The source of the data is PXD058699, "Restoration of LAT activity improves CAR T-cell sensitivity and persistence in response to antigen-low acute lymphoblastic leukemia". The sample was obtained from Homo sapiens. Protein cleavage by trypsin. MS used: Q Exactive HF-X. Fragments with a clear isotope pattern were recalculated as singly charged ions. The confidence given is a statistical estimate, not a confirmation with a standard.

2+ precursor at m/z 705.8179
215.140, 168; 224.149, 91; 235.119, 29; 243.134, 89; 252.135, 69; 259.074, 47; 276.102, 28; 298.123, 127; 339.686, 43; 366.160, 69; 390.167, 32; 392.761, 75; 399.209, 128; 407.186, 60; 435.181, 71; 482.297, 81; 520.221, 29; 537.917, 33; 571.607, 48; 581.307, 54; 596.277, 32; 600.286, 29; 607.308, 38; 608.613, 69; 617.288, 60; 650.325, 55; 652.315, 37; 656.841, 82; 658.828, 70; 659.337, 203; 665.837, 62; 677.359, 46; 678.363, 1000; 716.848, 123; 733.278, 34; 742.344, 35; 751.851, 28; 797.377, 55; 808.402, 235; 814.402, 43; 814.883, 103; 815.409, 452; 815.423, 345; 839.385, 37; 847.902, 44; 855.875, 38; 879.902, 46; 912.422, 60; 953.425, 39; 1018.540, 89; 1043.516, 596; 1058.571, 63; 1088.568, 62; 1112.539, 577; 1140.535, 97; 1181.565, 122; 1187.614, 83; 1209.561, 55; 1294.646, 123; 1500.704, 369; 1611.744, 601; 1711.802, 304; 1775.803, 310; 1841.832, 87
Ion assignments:
  581.307 y6
  678.363 y7
  339.686 y7 2+
  815.423 y8
  1043.516 y10
  733.278 b6
  399.209 y8-H2O 2+
  1112.539 y11-H3PO4
  600.286 y12-H3PO4 2+
  366.160 int PMH
Candidate: ISS[Phospho]PMHPSAGGQR[Label:13C(6)]
Reliability: 55%
Alternatives: IS[Phospho]SPMHPSAGGQR[Label:13C(6)] - 20%; anything else - 25%
These differ only in where the modification sits.
Measured neutral mass: 1409.621 Da